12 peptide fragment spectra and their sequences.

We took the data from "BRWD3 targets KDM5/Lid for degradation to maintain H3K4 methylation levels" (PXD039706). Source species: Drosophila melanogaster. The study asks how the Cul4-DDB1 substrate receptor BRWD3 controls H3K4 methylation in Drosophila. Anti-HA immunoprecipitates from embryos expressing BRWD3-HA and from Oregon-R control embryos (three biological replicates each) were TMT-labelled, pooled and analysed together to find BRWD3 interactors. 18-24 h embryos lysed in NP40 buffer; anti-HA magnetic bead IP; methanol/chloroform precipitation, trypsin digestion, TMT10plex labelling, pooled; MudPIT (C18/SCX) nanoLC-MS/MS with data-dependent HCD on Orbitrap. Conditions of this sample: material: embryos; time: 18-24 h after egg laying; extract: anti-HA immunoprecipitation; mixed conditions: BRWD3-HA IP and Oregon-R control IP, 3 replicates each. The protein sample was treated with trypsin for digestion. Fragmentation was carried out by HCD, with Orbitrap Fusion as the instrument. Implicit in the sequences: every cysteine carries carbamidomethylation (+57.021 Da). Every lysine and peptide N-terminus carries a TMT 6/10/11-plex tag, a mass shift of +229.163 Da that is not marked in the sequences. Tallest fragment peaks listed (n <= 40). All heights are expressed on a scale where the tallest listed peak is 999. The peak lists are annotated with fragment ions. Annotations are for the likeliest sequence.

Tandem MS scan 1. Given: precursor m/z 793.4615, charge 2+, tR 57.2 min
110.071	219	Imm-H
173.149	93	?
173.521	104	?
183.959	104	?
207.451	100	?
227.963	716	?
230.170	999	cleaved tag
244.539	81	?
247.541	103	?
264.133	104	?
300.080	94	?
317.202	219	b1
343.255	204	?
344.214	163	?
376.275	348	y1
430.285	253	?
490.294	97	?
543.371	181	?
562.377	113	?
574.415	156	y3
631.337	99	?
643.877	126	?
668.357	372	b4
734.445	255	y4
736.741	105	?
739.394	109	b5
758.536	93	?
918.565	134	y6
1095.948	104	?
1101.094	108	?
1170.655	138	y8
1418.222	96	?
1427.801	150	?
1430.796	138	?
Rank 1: SVHDALCVVK
Match confidence: high
Lower-ranked matches: n/a
Mods: only the fixed ones; Bonds covered: 7 of 9

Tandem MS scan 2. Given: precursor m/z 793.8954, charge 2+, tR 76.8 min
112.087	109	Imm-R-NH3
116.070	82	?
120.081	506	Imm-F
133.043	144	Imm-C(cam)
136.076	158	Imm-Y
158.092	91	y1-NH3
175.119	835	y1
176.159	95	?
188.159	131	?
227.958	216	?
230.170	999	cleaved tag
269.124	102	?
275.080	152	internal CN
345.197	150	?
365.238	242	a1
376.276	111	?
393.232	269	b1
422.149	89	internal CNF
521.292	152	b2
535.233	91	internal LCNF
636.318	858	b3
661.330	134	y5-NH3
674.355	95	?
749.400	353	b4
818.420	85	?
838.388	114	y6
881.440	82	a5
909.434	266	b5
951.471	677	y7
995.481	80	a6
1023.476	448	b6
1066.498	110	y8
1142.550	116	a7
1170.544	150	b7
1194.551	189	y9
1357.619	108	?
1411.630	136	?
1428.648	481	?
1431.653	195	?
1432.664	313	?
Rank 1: YQDLCNFLER
Match confidence: high
Lower-ranked matches: n/a
Mods: only the fixed ones; Bonds covered: 8 of 9

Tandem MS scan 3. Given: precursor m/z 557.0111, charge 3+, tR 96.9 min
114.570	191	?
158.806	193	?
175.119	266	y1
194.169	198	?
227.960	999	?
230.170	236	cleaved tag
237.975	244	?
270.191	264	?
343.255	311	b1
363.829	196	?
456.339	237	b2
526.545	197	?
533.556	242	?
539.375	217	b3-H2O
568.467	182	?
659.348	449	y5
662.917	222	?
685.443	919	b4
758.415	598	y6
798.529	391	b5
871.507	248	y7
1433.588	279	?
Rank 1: ILTQIIVEQLNR
Match confidence: high
Lower-ranked matches: n/a
Mods: only the fixed ones; Bonds covered: 7 of 11

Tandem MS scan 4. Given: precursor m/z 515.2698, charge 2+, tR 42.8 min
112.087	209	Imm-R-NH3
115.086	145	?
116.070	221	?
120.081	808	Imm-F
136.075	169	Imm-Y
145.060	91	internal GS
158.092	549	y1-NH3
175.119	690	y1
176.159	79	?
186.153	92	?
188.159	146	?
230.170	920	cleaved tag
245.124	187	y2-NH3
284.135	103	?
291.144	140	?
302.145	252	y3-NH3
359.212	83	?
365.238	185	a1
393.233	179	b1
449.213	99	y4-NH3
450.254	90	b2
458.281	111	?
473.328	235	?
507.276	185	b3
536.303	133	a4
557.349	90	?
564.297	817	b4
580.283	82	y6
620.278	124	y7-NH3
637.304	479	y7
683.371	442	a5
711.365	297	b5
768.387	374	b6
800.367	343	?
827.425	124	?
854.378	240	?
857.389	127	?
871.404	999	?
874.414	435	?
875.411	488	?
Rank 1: YGGGFGSR
Match confidence: high
Lower-ranked matches: n/a
Mods: only the fixed ones; Bonds covered: 7 of 7

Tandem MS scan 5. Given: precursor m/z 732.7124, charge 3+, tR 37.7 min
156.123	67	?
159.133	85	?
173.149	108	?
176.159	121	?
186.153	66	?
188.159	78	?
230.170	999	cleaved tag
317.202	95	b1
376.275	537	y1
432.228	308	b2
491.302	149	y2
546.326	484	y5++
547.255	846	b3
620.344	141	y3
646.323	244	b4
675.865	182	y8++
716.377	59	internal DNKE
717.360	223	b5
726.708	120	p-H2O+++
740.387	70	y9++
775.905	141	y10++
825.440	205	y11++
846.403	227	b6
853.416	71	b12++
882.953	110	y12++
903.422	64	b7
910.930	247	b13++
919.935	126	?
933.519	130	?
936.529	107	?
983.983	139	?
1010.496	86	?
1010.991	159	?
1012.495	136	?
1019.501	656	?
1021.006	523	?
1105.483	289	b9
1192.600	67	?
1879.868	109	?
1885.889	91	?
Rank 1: SDDVAEGSDNKEDK
Match confidence: high
Lower-ranked matches: n/a
Mods: only the fixed ones; Bonds covered: 11 of 13

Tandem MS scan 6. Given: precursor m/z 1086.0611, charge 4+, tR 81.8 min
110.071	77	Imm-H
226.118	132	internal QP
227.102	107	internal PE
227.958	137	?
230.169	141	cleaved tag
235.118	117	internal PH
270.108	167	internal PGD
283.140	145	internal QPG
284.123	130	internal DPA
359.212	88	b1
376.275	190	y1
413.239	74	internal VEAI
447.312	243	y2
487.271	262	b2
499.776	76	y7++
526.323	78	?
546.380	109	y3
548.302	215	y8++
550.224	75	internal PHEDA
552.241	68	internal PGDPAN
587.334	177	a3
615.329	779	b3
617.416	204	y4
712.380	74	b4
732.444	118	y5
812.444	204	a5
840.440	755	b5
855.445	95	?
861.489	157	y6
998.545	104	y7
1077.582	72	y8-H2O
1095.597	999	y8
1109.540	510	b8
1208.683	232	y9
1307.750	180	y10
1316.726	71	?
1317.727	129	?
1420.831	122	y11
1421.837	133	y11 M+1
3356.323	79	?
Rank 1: EQQPQPGDPANSSSTGQGPESTVVEAIIVLPHEDAVAK
Match confidence: fairly high
Lower-ranked matches: n/a
Mods: only the fixed ones; Bonds covered: 17 of 37

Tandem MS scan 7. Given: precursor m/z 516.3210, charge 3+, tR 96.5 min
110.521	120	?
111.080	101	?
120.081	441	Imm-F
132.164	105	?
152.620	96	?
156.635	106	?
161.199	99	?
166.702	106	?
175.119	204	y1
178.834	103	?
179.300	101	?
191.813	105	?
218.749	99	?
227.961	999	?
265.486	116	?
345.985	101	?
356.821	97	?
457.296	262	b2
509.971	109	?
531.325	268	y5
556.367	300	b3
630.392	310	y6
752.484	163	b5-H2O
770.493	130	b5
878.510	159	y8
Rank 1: VQVLTFVGSLVR
Match confidence: high
Lower-ranked matches: n/a
Mods: only the fixed ones; Bonds covered: 7 of 11

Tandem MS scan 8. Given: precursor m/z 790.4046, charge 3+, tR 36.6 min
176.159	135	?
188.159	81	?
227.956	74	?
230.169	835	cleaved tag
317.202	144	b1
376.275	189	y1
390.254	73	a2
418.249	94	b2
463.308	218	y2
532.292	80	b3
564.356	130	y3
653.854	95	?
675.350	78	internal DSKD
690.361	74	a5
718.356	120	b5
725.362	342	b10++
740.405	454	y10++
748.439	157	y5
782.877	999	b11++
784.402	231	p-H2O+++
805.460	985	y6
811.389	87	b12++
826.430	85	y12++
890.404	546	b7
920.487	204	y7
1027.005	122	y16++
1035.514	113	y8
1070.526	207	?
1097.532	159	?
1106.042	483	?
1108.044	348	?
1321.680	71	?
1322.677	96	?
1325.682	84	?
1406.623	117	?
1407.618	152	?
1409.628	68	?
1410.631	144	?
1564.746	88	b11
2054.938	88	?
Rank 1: STNGEGDSKDDGPSTSK
Match confidence: high
Lower-ranked matches: n/a
Mods: only the fixed ones; Bonds covered: 12 of 16

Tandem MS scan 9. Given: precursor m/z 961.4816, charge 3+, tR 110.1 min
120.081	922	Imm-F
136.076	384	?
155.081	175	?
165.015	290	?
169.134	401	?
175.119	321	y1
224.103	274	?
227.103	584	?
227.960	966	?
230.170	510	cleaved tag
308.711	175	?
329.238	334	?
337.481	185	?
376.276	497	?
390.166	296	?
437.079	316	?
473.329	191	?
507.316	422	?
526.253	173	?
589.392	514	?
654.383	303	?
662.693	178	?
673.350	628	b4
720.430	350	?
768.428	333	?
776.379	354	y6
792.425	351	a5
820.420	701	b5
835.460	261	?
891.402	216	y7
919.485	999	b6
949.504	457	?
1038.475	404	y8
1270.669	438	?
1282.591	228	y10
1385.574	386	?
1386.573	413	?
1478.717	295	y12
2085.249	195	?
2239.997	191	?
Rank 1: WAGEFVPGSPFPVMIFDTEEELR
Match confidence: fairly high
Lower-ranked matches: n/a
Mods: only the fixed ones; Bonds covered: 9 of 22

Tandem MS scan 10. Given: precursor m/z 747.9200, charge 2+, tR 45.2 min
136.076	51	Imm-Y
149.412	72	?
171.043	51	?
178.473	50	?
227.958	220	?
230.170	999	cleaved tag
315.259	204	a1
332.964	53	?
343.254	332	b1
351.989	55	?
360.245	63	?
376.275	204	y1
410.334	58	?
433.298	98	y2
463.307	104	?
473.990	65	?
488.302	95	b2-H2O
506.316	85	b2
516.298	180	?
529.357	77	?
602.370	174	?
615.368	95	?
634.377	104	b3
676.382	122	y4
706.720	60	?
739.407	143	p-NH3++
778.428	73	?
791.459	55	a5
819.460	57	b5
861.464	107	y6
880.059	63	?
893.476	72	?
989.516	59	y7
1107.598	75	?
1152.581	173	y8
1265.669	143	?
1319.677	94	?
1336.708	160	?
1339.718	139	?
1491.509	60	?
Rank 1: IYQNANEGK
Match confidence: high
Lower-ranked matches: n/a
Mods: only the fixed ones; Bonds covered: 6 of 8

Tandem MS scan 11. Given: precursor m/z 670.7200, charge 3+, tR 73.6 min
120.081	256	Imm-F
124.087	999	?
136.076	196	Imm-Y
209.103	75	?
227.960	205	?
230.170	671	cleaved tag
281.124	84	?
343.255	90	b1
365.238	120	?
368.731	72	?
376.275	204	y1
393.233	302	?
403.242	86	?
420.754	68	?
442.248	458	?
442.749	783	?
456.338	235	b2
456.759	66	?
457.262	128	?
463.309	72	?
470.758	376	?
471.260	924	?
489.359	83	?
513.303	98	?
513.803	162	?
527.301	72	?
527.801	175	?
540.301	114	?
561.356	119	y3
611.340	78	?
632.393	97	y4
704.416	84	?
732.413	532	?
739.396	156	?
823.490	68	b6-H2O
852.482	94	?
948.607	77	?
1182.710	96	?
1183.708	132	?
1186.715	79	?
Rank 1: ILPNSSFVYQAANK
Match confidence: fairly high
Lower-ranked matches: n/a
Mods: only the fixed ones; Bonds covered: 5 of 13

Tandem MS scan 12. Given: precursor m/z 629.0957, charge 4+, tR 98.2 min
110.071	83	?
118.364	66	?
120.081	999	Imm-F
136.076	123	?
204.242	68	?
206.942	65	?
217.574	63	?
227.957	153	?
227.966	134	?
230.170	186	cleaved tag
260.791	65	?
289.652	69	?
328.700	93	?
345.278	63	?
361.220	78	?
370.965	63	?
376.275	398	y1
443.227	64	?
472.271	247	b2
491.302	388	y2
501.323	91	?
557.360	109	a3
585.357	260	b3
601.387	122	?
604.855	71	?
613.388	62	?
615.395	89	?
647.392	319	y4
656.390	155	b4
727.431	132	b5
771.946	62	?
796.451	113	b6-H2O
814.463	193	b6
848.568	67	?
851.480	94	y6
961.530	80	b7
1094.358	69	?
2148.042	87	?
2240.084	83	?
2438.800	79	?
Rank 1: QNLAASFVNGFVNAGFGVDK
Match confidence: high
Lower-ranked matches: n/a
Mods: only the fixed ones; Bonds covered: 10 of 19